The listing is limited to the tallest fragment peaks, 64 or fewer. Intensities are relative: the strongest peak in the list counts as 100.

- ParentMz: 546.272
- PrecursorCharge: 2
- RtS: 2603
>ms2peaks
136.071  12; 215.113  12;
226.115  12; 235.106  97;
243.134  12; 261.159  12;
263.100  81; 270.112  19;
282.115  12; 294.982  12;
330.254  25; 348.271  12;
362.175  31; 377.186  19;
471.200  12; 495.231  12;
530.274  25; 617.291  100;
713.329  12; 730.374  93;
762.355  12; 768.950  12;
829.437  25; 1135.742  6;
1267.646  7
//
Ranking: {"DFVISPDGNK": 0.90}
Modifications: none
Formula: C48H74N12O17
Neutral mass: 1090.529 Da
Annotated peaks: y6 at 617.291, a2 at 235.106, y7 at 730.374, b2 at 263.100, b3 at 362.175, y8 at 829.437, y2 at 261.159

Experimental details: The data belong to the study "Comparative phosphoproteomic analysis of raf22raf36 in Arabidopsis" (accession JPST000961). Sampled organism(s): Arabidopsis thaliana. Peptides were produced with trypsin as the protease. Measured on TripleTOF 5600.